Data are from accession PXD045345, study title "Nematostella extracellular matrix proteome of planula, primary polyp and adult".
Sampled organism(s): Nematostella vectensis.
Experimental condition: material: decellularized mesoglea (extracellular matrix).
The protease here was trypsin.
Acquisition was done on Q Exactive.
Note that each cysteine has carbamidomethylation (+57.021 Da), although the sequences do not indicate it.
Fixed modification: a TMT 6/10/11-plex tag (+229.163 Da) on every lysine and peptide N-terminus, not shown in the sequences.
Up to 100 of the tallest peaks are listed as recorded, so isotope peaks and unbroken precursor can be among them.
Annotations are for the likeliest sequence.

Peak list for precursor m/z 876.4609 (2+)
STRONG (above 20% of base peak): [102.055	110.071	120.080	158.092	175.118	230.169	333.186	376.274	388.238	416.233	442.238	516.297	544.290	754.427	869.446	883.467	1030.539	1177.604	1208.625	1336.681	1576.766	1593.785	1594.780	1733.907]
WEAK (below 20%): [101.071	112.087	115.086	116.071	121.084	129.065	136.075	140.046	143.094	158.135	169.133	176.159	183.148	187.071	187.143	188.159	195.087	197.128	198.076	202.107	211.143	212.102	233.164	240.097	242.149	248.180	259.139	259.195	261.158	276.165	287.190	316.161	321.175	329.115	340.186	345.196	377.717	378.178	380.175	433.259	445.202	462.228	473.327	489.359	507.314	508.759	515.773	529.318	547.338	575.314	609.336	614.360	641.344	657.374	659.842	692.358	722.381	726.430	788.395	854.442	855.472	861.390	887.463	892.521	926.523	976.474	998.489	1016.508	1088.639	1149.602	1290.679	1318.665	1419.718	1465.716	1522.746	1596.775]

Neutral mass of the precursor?
In daltons, 1750.907, from (m/z − 1.00728) × 2.

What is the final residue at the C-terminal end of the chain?
Residue: arginine (R).

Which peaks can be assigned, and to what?
m/z 175.118: y1
m/z 276.165: y2
m/z 333.186: y3
m/z 462.228: y4
m/z 575.314: y5
m/z 722.381: y6
m/z 869.446: y7
m/z 998.489: y8
m/z 1208.625: y10
m/z 1336.681: y11
m/z 1465.716: y12
m/z 287.190: b1
m/z 416.233: b2
m/z 544.290: b3
m/z 641.344: b4
m/z 754.427: b5
m/z 883.467: b6
m/z 1030.539: b7
m/z 1177.604: b8
m/z 1290.679: b9
m/z 1419.718: b10
m/z 158.092: y1-NH3
m/z 259.139: y2-NH3
m/z 316.161: y3-NH3
m/z 445.202: y4-NH3
m/z 1318.665: y11-H2O
m/z 659.842: y11-H2O^2+
m/z 259.195: a1
m/z 388.238: a2
m/z 516.297: a3
m/z 726.430: a5
m/z 855.472: a6
m/z 1149.602: a8
m/z 183.148: int PL-CO
m/z 187.071: int EG
m/z 211.143: int PL
m/z 233.164: int FL-CO
m/z 261.158: int FL
m/z 340.186: int PLE
m/z 101.071: Q immonium
m/z 102.055: E immonium
m/z 112.087: R-NH3 immonium
m/z 120.080: F immonium
m/z 230.169: cleaved tag
m/z 121.084: F immonium isotope

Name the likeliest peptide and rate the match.
1. GEQPLEFFLEGTR [confident]

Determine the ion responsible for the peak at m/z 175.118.
Peak m/z 175.118 -> y1: the last residue (R), charge 1+.

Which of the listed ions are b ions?
b1, b2, b3, b4, b5, b6, b7, b8, b9 and b10.

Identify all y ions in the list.
y1, y2, y3, y4, y5, y6, y7, y8, y10, y11 and y12.